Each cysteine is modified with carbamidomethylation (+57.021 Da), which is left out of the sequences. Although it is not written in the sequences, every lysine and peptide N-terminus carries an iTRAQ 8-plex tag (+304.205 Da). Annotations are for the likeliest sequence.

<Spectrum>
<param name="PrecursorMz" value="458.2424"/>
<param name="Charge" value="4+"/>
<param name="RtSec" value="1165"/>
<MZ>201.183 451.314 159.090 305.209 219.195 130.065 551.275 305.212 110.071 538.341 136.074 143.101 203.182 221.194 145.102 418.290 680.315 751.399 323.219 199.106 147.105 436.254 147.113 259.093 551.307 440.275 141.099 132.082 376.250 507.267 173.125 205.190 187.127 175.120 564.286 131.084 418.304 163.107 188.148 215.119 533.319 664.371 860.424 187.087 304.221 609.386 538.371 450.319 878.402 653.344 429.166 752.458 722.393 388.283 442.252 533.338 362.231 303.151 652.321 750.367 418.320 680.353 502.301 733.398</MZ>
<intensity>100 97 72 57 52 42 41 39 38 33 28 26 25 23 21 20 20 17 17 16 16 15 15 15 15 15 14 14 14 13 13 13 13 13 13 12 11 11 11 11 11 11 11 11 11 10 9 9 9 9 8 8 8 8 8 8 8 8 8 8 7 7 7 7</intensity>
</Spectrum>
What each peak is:
451.314 y1 +K
538.341 y2 +S
551.275 b2 +MD
680.315 b3 +E
652.321 a3
159.090 W immonium
305.209 intact tag
Suggested sequence: MDEPTVEWSK
Reliability: 0.99
Not ruled out: nothing close
PTMs: only the fixed ones
Chemical formula: C67[13C]14H128N18[15N]2O25S
Precursor mass error: -4.7 ppm
Share of listed intensity explained: 26%
Bonds covered: 4 of 9
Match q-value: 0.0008
Measured neutral mass: 1828.940 Da
Residues whose order the peaks leave open: M1-D2, P4-W8

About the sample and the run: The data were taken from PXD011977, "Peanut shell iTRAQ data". This sample is of Arachis hypogaea origin. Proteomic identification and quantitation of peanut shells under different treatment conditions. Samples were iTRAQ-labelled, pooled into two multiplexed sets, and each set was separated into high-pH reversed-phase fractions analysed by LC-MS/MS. Enzyme: trypsin. Recorded on TripleTOF 5600.